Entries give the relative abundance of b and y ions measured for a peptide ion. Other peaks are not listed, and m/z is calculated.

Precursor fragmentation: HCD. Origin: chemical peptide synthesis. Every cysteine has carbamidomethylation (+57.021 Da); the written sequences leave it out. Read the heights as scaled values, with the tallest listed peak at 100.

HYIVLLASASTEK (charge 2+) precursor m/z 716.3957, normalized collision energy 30
147.113; I=15 y1
276.155; I=3 y2
301.130; I=100 b2
370.229; I=2 b6^2+
377.203; I=6 y3
414.214; I=33 b3
449.263; I=2 b8^2+
464.235; I=11 y4
513.282; I=19 b4
535.272; I=7 y5
622.304; I=19 y6
626.366; I=19 b5
693.341; I=25 y7
739.450; I=10 b6
806.425; I=28 y8
810.487; I=9 b7
897.519; I=2 b8
919.509; I=36 y9
1018.578; I=46 y10
1055.588; I=2 b10
1131.662; I=73 y11
1294.725; I=28 y12

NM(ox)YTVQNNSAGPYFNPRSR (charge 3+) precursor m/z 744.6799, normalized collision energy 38
175.119; I=22 y1
258.156; I=4 y4^2+
262.086; I=100 b2
262.151; I=13 y2
315.178; I=4 y5^2+
388.712; I=5 y6^2+
425.149; I=14 b3
515.305; I=15 y4
518.770; I=11 y8^2+
526.197; I=5 b4
547.281; I=28 y9^2+
582.799; I=16 y10^2+
626.315; I=21 y11^2+
629.348; I=6 y5
683.337; I=26 y12^2+
740.358; I=44 y13^2+
776.416; I=5 y6
804.387; I=61 y14^2+
853.922; I=56 y15^2+
904.445; I=63 y16^2+
939.480; I=2 y7
985.977; I=67 y17^2+
1036.532; I=7 y8
1059.495; I=4 y18^2+
1093.554; I=9 y9
1164.591; I=5 y10
1251.623; I=2 y11

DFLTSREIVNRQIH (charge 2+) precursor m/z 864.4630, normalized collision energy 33
156.077; I=53 y1
263.103; I=17 b2
269.161; I=8 y2
376.187; I=7 b3
397.219; I=2 y3
477.234; I=5 b4
553.320; I=3 y4
582.833; I=2 y9^2+
626.349; I=2 y10^2+
666.357; I=23 b11^2+
667.363; I=5 y5
676.873; I=4 y11^2+
720.367; I=2 b6
730.386; I=17 b12^2+
733.415; I=2 y12^2+
766.432; I=7 y6
786.928; I=16 b13^2+
806.950; I=100 y13^2+
849.410; I=4 b7
879.516; I=7 y7
962.494; I=4 b8
1008.559; I=7 y8
1061.563; I=7 b9
1175.605; I=2 b10

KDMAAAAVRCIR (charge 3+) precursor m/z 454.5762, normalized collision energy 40
175.119; I=66 y1
244.129; I=6 b2
288.203; I=11 y2
302.671; I=1 y4^2+
352.205; I=2 y5^2+
375.170; I=2 b3
387.724; I=6 y6^2+
423.242; I=14 y7^2+
448.234; I=15 y3
458.761; I=26 y8^2+
494.279; I=42 y9^2+
517.244; I=2 b5
559.800; I=100 y10^2+
617.313; I=100 y11^2+
703.403; I=1 y5
774.440; I=3 y6
845.477; I=4 y7
916.515; I=7 y8
987.552; I=3 y9

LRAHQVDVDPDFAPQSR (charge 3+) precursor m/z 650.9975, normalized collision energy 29
175.119; I=2 y1
239.648; I=1 b4^2+
244.135; I=11 y4^2+
262.151; I=3 y2
270.192; I=2 b2
279.653; I=1 y5^2+
303.677; I=36 b5^2+
341.230; I=3 b3
353.211; I=18 b6^2+
390.210; I=2 y3
410.725; I=98 b7^2+
459.227; I=49 y8^2+
460.259; I=17 b8^2+
478.288; I=24 b4
487.262; I=67 y4
516.741; I=4 y9^2+
517.773; I=100 b9^2+
558.299; I=33 y5
566.299; I=3 b10^2+
606.347; I=17 b5
623.812; I=19 b11^2+
697.347; I=8 b12^2+
705.368; I=45 y6
732.865; I=7 b13^2+
917.448; I=96 y8
919.511; I=14 b8
1032.474; I=18 y9
1034.538; I=57 b9
1131.543; I=4 y10
1246.570; I=11 y11
1345.638; I=2 y12
1464.723; I=1 b13

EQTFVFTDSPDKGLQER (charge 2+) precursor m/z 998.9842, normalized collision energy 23
175.119; I=15 y1
258.108; I=4 b2
359.156; I=4 b3
506.225; I=15 b4
602.326; I=22 y5
605.293; I=31 b5
696.841; I=15 y12^2+
730.421; I=41 y6
746.376; I=15 y13^2+
752.361; I=12 b6
819.910; I=25 y14^2+
853.409; I=5 b7
870.434; I=41 y15^2+
934.463; I=19 y16^2+
942.500; I=36 y8
968.436; I=42 b8
1029.532; I=100 y9
1055.468; I=6 b9
1144.559; I=18 y10
1245.607; I=35 y11
1267.548; I=14 b11
1392.675; I=44 y12
1491.744; I=13 y13

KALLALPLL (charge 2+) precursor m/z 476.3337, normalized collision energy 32
132.102; I=23 y1
245.186; I=10 y2
313.223; I=5 b3
342.239; I=30 y3
426.307; I=9 b4
455.323; I=8 y4
497.345; I=28 b5
610.429; I=100 b6
707.481; I=5 b7
820.565; I=12 b8

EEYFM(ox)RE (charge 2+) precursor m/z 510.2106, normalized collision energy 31
148.060; I=3 y1
259.092; I=22 b2
299.636; I=11 y4^2+
304.162; I=30 y2
381.168; I=12 y5^2+
451.197; I=70 y3
598.265; I=100 y4
761.329; I=56 y5
872.361; I=2 b6
890.371; I=5 y6

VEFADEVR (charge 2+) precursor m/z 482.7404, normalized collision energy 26
175.119; I=2 y1
229.118; I=45 b2
274.187; I=5 y2
368.685; I=6 y6^2+
376.187; I=4 b3
403.230; I=5 y3
518.257; I=14 y4
589.294; I=23 y5
736.362; I=100 y6
865.405; I=19 y7

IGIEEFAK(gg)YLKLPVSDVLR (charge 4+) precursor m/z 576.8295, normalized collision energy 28
171.113; I=21 b2
175.119; I=8 y1
288.203; I=8 y2
295.169; I=9 y5^2+
387.271; I=17 y3
393.229; I=28 y7^2+
502.298; I=25 y4
515.643; I=9 y12^3+
539.640; I=27 b13^3+
588.345; I=9 y14^3+
589.330; I=100 y5
651.893; I=31 y11^2+
674.374; I=8 y16^3+
688.399; I=14 y6
703.888; I=21 b11^2+
712.068; I=20 y17^3+
731.076; I=45 y18^3+
760.430; I=39 b12^2+
772.962; I=14 y12^2+
785.452; I=67 y7
808.480; I=11 y13^2+
882.014; I=16 y14^2+
898.536; I=14 y8
946.536; I=19 y15^2+
1011.057; I=22 y16^2+
1165.589; I=8 b9

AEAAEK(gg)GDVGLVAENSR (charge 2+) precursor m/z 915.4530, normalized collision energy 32
175.119; I=8 y1
201.087; I=22 b2
262.151; I=8 y2
272.124; I=26 b3
343.161; I=13 b4
376.194; I=6 y3
472.204; I=8 b5
505.237; I=9 y4
576.274; I=35 y5
675.342; I=23 y6
679.855; I=8 y12^2+
714.342; I=14 b6
845.448; I=58 y8
944.516; I=39 y9
1059.543; I=15 y10
1116.564; I=100 y11
1358.702; I=24 y12
1487.745; I=12 y13

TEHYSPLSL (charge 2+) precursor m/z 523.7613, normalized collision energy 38
110.071; I=44 immonium H
132.102; I=89 y1
219.134; I=100 y2
309.630; I=4 b5^2+
358.156; I=15 b6^2+
368.156; I=92 b3
429.271; I=2 y4
531.220; I=31 b4
618.252; I=81 b5
715.305; I=14 b6
828.389; I=6 b7
915.421; I=2 b8